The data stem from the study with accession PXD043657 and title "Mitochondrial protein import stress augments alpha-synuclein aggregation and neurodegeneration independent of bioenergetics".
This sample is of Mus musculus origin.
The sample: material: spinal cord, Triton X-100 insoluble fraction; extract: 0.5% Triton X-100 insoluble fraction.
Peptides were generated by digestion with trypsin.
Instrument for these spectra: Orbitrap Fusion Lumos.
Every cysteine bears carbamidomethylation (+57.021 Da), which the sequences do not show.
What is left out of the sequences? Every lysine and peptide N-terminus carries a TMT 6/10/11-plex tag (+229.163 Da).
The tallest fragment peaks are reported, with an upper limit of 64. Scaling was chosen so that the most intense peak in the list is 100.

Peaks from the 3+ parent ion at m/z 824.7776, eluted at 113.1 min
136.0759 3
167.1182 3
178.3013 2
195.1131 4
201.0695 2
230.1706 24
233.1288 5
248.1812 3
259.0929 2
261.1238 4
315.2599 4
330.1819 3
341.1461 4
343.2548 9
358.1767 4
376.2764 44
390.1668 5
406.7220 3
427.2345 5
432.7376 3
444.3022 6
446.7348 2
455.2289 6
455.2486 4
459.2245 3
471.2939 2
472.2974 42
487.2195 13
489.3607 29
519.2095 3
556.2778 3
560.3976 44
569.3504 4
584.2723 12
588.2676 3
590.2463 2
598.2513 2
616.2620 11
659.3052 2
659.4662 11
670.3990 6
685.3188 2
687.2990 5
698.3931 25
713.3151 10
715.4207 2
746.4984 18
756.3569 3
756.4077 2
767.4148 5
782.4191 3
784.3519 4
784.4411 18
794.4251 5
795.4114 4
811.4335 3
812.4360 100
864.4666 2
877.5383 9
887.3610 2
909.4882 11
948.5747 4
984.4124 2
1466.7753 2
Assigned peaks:
- y1 +K, 376.28
- y2 +L, 489.36
- y3 +A, 560.40
- y4 +V, 659.47
- y5 +S, 746.50
- y6 +M, 877.54
- y7 +A, 948.57
- y11, 1466.78
- y12^2 +P, 782.42
- b1 +L, 343.25
- b2 +E, 472.30
- b3 +P, 569.35
- b4 +E, 698.39
- b5 +N, 812.44
- b6 +P, 909.49
- b5-H2O, 794.43
- b5-NH3, 795.41
- a1, 315.26
- a2, 444.30
- a4, 670.40
- a5, 784.44
- PP-CO internal, 167.12
- PP internal, 195.11
- PY-CO internal, 233.13
- EE internal, 259.09
- PY internal, 261.12
- PEN internal, 341.15
- PPY internal, 358.18
- PYE internal, 390.17
- PPPY internal, 455.23
- PPYE internal, 487.22
- PYEE internal, 519.21
- PPPYE internal, 584.27
- PYEEA internal, 590.25
- PPYEE internal, 616.26
- PPYEEA internal, 687.30
- PPPYEE internal, 713.32
- Imm-Y, 136.08
- whole tag, 230.17
Leading candidate: LEPENPPPYEEAMSVALK - high
Modifications: only the fixed ones; Theoretical neutral mass: 2471.3024 Da; Precursor mass error: +3.5 ppm; Matched intensity: 88%; Backbone bonds with an ion: 14 of 17; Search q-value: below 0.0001; Protein match: Reticulon-4 (Rtn4, Q99P72); Precursor neutral mass: 2471.311 Da; Order not shown by the fragments: P8-E11